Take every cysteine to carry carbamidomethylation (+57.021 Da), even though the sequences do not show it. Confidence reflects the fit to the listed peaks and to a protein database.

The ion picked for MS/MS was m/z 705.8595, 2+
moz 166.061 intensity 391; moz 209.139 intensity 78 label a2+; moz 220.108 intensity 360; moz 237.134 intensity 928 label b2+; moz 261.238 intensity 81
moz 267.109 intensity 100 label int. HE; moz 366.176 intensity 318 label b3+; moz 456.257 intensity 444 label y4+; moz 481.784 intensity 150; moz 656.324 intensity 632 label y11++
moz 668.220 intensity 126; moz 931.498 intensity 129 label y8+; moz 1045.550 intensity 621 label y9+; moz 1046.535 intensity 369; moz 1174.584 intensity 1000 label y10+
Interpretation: VHENSFLQPSPR
P(correct): 90%
Also possible: none
Error: -0.5 ppm | Cleavages seen: 5 of 11 | Source protein: Cell shape-determining protein MreB (mreB, Q9HVU0)

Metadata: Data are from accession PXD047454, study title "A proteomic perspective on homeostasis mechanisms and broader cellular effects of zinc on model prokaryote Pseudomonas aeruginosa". Sample origin: Pseudomonas aeruginosa PAO1. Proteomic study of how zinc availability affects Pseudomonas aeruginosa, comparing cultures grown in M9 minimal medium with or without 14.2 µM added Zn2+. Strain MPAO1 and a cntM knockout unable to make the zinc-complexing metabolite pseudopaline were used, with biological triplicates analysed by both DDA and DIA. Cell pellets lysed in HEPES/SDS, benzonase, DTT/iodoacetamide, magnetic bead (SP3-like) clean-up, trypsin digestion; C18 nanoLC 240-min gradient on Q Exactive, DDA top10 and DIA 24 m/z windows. Sample details: material: cells; medium: M9 minimal medium; time: 16 h (mid-log phase). The digest was prepared with trypsin. Measured on Q Exactive.